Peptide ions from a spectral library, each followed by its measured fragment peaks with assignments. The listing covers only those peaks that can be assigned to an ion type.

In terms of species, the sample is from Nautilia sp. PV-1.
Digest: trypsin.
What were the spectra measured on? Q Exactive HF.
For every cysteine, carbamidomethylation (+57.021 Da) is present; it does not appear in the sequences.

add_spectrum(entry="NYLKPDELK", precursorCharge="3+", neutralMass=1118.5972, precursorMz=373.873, productMz=np.array([102.055, 129.102, 130.086, 136.075, 147.113, 242.186, 250.118, 260.197, 342.129, 356.698, 365.210, 371.229, 389.238, 455.211, 504.267, 583.309, 601.318, 729.413]), intensity=np.array([44, 1000, 225, 300, 358, 104, 162, 212, 151, 43, 122, 38, 28, 57, 52, 55, 625, 57]), ion=["immonium E", "y_1-H2O", "y_1-NH3", "immonium Y", "y_1", "y_2-H2O", "a_2", "y_2", "internal PDE", "y_6-NH3^2+", "y_6^2+", "y_3-H2O", "y_3", "internal PDEL", "y_4", "y_5-H2O", "y_5", "y_6"])
Certainty: near certain, 99%

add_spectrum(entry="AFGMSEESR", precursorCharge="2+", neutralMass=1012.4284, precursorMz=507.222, productMz=np.array([104.053, 120.081, 175.119, 191.118, 205.097, 217.082, 219.113, 245.125, 262.151, 276.134, 346.124, 391.193, 520.236, 589.255, 607.267, 738.307, 777.318, 778.304, 795.329, 942.393]), intensity=np.array([29, 513, 59, 553, 38, 22, 140, 20, 118, 196, 20, 63, 60, 12, 385, 117, 52, 33, 1000, 28]), ion=["immonium M", "immonium F", "y_1", "a_2", "internal FG", "internal SE", "b_2", "y_2-NH3", "y_2", "b_3", "internal SEE", "y_3", "y_4", "y_5-H2O", "y_5", "y_6", "y_7-H2O", "y_7-NH3", "y_7", "y_8"])
Certainty: near certain, 99%